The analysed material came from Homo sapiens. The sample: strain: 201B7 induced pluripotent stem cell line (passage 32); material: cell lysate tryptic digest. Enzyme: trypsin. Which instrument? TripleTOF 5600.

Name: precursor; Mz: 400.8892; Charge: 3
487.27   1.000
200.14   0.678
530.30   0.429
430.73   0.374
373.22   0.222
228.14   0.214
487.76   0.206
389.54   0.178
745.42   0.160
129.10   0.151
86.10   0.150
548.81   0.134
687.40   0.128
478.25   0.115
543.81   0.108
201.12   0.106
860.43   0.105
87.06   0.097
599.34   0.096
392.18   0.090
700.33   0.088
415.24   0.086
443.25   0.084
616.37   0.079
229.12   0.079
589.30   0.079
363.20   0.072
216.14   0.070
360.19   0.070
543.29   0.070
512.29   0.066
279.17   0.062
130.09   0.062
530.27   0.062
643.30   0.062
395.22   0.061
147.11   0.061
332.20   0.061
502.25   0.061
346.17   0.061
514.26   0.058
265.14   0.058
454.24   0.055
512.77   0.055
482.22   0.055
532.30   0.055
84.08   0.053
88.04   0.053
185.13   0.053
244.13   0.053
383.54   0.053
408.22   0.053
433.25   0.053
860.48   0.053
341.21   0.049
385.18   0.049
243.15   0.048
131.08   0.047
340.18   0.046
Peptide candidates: {"NILDSKPTANK": "confident"}
Modified residues: none; Monoisotopic mass: 1199.6510 Da; Explained intensity: 59%; Backbone bonds with an ion: 7 of 10; Protein match: Coronin-1C (CORO1C, Q9ULV4); Protein positions: 408-418; Residues whose order the peaks leave open: S5-K6, P7-T8, A9-N10
Peak annotations:
| m/z | ion |
|---|---|
| 487.27 | y9++ |
| 200.14 | a2 |
| 530.30 | y5 |
| 430.73 | y8++ |
| 373.22 | y7++ |
| 228.14 | b2 |
| 745.42 | y7 |
| 129.10 | y1-H2O |
| 86.10 | Imm-L/I |
| 543.81 | y10++ |
| 860.43 | y8 |
| 216.14 | internal-SK |
| 512.29 | y5-H2O |
| 130.09 | y1-NH3 |
| 395.22 | p-NH3+++ |
| 147.11 | y1 |
| 332.20 | y3 |
| 84.08 | Imm-K-NH3 |
| 88.04 | Imm-D |
| 244.13 | y2-NH3 |
| 243.15 | y2-H2O |